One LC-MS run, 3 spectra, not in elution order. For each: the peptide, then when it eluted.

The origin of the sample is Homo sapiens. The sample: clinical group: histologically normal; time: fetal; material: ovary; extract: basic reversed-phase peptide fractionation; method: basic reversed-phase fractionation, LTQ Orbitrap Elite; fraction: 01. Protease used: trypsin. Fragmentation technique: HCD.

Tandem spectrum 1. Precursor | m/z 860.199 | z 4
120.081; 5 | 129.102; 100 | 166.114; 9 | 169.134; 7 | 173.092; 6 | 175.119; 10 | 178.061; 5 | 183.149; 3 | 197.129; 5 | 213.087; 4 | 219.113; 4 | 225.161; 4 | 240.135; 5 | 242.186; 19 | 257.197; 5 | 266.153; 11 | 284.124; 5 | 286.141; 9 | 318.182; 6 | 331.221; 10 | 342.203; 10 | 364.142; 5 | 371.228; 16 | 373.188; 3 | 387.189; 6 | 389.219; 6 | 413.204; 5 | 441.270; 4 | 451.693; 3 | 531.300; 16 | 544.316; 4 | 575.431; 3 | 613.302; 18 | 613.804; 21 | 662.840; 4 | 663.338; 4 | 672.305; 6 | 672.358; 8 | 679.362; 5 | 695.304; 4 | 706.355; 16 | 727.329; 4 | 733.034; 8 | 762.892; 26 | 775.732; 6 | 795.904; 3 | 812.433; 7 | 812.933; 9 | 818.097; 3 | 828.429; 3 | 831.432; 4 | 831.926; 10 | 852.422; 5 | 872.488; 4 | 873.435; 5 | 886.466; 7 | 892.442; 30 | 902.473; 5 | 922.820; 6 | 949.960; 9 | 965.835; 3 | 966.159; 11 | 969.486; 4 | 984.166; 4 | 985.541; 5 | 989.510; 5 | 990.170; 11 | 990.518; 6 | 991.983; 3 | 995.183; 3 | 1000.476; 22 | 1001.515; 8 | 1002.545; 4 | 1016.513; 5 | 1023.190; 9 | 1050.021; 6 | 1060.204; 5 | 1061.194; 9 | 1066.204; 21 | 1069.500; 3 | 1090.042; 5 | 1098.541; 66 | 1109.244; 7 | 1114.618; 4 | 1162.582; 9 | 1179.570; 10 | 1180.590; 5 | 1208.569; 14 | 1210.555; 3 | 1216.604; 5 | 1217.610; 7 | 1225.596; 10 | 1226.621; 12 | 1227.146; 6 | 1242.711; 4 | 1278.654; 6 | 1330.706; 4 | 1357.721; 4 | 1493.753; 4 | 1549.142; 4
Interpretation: LKETAENSLKKPVTDC[Carbamidomethyl]VISVPSFFTDAERR
Match probability: 99%
Could also be: none found
Annotated peaks:
- imm. F, 120.081
- y2++, 166.114
- PV-CO internal, 169.134
- TA internal, 173.092
- y1+, 175.119
- PV internal, 197.129
- b2-NH3+, 225.161
- b2+, 242.186
- KK internal, 257.197
- y4++, 266.153
- y2+, 331.221
- b3+, 371.228
- C[Carbamidomethyl]VI internal, 373.188
- PVTD internal, 413.204
- y4+, 531.300
- y10++, 613.302
- y10++ isotope, 613.804
- y11++, 662.840
- y11++ isotope, 663.338
- PVTDC[Carbamidomethyl]V internal, 672.305
- b6+, 672.358
- PSFFTD internal, 695.304
- y12++, 706.355
- y13++, 762.892
- y14++, 812.433
- y14++ isotope, 812.933
- y21+++, 818.097
- y29++++, 831.926
- b8+, 873.435
- y15++, 892.442
- y24+++, 922.820
- y16++, 949.960
- y25+++, 965.835
- b9-NH3+, 969.486
- y26+++, 989.510
- y17-NH3++, 991.983
- y17++, 1000.476
- y27+++, 1023.190
- y18++, 1050.021
- y28+++, 1066.204
- y19-NH3++, 1090.042
- y19++, 1098.541
- b10+, 1114.618
- y20++, 1162.582
- y10-NH3+, 1208.569
- y10+, 1225.596
- y21++, 1226.621
- b11+, 1242.711
Eluted at 55.6 min

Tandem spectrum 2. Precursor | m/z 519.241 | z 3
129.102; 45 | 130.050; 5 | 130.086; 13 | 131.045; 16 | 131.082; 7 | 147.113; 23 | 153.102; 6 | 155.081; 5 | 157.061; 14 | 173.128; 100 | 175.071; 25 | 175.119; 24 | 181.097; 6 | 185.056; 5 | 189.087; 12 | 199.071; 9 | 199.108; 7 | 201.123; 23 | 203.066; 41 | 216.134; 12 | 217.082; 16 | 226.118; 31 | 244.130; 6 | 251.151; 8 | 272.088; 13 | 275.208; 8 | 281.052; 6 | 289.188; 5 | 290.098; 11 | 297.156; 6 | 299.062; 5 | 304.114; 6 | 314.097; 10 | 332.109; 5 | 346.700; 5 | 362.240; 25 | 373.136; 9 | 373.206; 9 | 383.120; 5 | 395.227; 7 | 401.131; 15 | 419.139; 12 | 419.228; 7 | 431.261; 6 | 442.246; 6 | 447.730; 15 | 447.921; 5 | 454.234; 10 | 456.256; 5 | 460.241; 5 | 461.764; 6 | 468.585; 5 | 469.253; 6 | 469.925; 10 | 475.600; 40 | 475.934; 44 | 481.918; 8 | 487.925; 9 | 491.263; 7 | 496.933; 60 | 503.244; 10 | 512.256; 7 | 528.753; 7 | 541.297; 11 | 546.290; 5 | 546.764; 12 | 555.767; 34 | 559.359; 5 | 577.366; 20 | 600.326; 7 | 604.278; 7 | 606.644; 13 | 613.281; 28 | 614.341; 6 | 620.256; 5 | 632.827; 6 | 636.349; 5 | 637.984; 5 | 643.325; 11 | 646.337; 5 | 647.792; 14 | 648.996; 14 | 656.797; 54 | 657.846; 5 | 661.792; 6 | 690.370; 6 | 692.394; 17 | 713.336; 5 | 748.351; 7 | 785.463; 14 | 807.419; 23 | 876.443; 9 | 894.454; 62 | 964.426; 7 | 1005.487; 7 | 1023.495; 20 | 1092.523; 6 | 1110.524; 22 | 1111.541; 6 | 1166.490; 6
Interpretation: [Carbamyl]-SLSDSESDDSKSKK
Match probability: 99%
Could also be: none found
Annotated peaks:
- y1-H2O+, 129.102
- y1-NH3+, 130.086
- b1+, 131.045
- y1+, 147.113
- a2+, 216.134
- b2-H2O+, 226.118
- b2+, 244.130
- SDS-H2O internal, 272.088
- y2+, 275.208
- y5++, 289.188
- SDS internal, 290.098
- SES internal, 304.114
- DSE-H2O internal, 314.097
- DSE internal, 332.109
- y6++, 346.700
- y3+, 362.240
- SDSE internal, 419.139
- SKSK internal, 431.261
- y8++, 447.730
- y9-H2O++, 503.244
- y9++, 512.256
- y10-H2O++, 546.764
- y10++, 555.767
- y5-H2O+, 559.359
- y5+, 577.366
- y11-H2O++, 604.278
- y11++, 613.281
- y12-H2O++, 647.792
- y12++, 656.797
- y6+, 692.394
- y13++, 713.336
- y7+, 807.419
- y8-H2O+, 876.443
- y8+, 894.454
- y9-H2O+, 1005.487
- y9+, 1023.495
- y10-H2O+, 1092.523
- y10+, 1110.524
Eluted at 11.7 min

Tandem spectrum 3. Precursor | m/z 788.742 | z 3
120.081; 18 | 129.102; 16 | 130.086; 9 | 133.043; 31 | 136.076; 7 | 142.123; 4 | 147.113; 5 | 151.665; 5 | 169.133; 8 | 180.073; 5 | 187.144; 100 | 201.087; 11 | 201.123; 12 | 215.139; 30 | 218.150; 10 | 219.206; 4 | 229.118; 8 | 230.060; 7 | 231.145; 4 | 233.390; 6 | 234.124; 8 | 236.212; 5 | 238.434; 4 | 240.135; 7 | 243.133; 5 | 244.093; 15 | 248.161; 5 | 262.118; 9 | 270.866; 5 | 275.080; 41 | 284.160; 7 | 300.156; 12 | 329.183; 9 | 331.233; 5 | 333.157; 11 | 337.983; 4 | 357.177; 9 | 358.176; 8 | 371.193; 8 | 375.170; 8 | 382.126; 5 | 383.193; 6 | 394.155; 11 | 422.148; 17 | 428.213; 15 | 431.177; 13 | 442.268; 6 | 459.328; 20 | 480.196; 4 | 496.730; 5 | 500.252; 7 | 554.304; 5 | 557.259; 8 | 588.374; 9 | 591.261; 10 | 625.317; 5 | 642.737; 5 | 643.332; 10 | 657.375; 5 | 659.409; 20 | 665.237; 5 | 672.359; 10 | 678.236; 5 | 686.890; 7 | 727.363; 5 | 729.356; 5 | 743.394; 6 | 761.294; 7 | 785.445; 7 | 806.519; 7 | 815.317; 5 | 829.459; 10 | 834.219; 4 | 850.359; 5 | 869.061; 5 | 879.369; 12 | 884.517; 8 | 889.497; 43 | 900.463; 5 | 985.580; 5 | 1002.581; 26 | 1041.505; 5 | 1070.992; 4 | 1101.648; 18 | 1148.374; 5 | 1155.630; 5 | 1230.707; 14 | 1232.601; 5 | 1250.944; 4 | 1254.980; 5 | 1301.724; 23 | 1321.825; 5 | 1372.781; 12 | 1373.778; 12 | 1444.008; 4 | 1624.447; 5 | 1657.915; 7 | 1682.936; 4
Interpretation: TLC[Carbamidomethyl]NFAGDLAAEVITEAEKIAK
Match probability: 99%
Could also be: none found
Annotated peaks:
- imm. F, 120.081
- y1-H2O+, 129.102
- y1-NH3+, 130.086
- imm. C(cam), 133.043
- y1+, 147.113
- a2+, 187.144
- AE internal, 201.087
- y2-NH3+, 201.123
- b2+, 215.139
- y2+, 218.150
- DL internal, 229.118
- NF-CO internal, 234.124
- AGD internal, 244.093
- NF internal, 262.118
- C[Carbamidomethyl]N internal, 275.080
- DLA internal, 300.156
- AEK internal, 329.183
- y3+, 331.233
- NFA internal, 333.157
- AGDL internal, 357.177
- DLAA internal, 371.193
- b3+, 375.170
- C[Carbamidomethyl]NF internal, 422.148
- TEAE internal, 431.177
- AEKI internal, 442.268
- y4+, 459.328
- y5+, 588.374
- y6+, 659.409
- y13++, 686.890
- y16++, 829.459
- b8+, 879.369
- y8+, 889.497
- y9+, 1002.581
- y10+, 1101.648
- y11+, 1230.707
- y12+, 1301.724
- y13+, 1372.781
- y13+ isotope, 1373.778
- y16+, 1657.915
Eluted at 81.4 min